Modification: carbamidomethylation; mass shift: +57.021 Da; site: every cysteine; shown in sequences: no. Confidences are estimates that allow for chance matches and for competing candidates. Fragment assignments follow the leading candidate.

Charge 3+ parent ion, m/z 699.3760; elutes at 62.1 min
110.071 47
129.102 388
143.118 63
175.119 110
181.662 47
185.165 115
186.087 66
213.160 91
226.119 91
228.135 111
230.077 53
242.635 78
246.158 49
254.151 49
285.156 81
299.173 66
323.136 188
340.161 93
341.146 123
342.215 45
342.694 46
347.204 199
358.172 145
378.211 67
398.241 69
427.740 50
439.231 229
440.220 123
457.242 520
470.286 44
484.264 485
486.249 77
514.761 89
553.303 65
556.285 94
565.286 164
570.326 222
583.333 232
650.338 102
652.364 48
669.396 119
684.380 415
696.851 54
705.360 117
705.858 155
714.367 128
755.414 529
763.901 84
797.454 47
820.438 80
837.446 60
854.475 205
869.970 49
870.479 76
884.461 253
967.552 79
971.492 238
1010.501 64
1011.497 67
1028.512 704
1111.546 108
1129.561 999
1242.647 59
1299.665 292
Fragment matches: 175.12 -> y1 +R, 246.16 -> y2 +A, 347.20 -> y3 +T, 484.26 -> y4 +H, 242.64 -> y4++, 583.33 -> y5 +V, 684.38 -> y6 +T, 342.69 -> y6++, 755.41 -> y7 +A, 378.21 -> y7++, 884.46 -> y8 +E, 971.49 -> y9 +S, 486.25 -> y9++, 1028.51 -> y10 +G, 514.76 -> y10++, 1129.56 -> y11 +T, 565.29 -> y11++, 1242.65 -> y12 +I, 1299.67 -> y13 +G, 650.34 -> y13++, 714.37 -> y14++ +Q, 763.90 -> y15++ +V, 820.44 -> y16++ +I, 869.97 -> y17++ +V, 230.08 -> b2 +DN, 358.17 -> b3 +K, 457.24 -> b4 +V, 570.33 -> b5 +I, 669.40 -> b6 +V, 797.45 -> b7 +Q, 854.48 -> b8 +G, 427.74 -> b8++, 967.55 -> b9 +I, 1010.50 -> y10-H2O, 1111.55 -> y11-H2O, 556.29 -> y11-H2O++, 705.36 -> y14-H2O++, 705.86 -> y14-NH3++, 340.16 -> b3-H2O, 341.15 -> b3-NH3, 439.23 -> b4-H2O, 553.30 -> b5-NH3, 652.36 -> b6-NH3, 837.45 -> b8-NH3, 185.17 -> VI-CO internal, 186.09 -> QG internal, 213.16 -> VI internal, 228.14 -> VQ internal, 285.16 -> VQG internal, 299.17 -> QGI internal, 342.22 -> NKV internal, 398.24 -> IVQG internal, 110.07 -> imm(H), 1011.50 -> y10-H2O M+1
Top candidate: DNKVIVQGITGSEATVHTAR, 0.99
Formula: C88H150N28O31; Calculated mass: 2095.1022 Da; Error: +1.9 ppm; Explained intensity: 89%; Cleavages seen: 18 of 19; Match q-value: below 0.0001; From protein: Succinate--CoA ligase [ADP-forming] subunit alpha (sucD, P9WGC7); Residues: 11-30

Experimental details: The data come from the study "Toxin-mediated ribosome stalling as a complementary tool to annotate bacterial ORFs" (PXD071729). The biological source of the sample is Mycobacterium tuberculosis H37Rv. Digestion enzyme: trypsin. Data acquired on Orbitrap Eclipse.